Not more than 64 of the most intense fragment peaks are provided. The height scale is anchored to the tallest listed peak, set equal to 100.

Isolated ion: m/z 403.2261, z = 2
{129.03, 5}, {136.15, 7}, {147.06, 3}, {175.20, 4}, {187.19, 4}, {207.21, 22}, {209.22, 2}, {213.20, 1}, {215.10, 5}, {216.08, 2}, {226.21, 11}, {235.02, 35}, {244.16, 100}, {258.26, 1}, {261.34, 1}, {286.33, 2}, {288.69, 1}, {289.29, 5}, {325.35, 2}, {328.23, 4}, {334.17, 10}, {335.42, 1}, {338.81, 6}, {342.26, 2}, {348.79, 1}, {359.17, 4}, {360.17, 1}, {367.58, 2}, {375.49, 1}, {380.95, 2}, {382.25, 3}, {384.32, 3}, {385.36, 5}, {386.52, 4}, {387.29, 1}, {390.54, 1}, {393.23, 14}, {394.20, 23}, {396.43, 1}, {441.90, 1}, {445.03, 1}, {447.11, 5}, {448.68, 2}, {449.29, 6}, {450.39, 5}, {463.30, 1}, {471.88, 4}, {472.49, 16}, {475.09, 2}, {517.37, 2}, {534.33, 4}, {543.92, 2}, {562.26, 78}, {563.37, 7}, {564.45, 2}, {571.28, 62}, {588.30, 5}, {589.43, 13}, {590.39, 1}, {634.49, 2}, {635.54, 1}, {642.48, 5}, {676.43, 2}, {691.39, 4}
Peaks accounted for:
129.03  y1-18
147.06  y1
207.21  a2
226.21  y2-18
235.02  b2
244.16  y2
334.17  b3
359.17  y3
360.17  y3 iso1
394.20  parent-18(2+)
447.11  b4
472.49  y4
562.26  b5
563.37  b5 iso1
571.28  y5
642.48  y6
Peptide: YAVLDPK
Conf.: 99%
Modified residues: none; Elemental formula: C38H60N8O11; Monoisotopic mass: 804.4382 Da; Error: -0.6 ppm; Share of listed intensity explained: 72%; Cleavages seen: 6 of 6; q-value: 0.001; Neutral mass: 804.438 Da; Order taken from the database: none

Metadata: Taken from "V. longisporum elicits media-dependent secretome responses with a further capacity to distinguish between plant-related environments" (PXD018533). Taxon: Verticillium longisporum. Supernatant proteins precipitated with TCA/acetone, separated by 12% SDS-PAGE, lanes cut into ten slices, in-gel trypsin digestion; C18 PepMap nano-LC with LTQ Velos Pro MS/MS; Proteome Discoverer Sequest/Mascot search, spectral counting. The sample: strain: Vl43; material: culture supernatant (exoproteome); medium: simulated xylem medium; time: 4 days in test medium after 4 days pre-culture. Digestion protease: trypsin. How were the spectra acquired? On LTQ Orbitrap Velos, using CID. Fragment masses are of low resolution, good to about 0.5 m/z.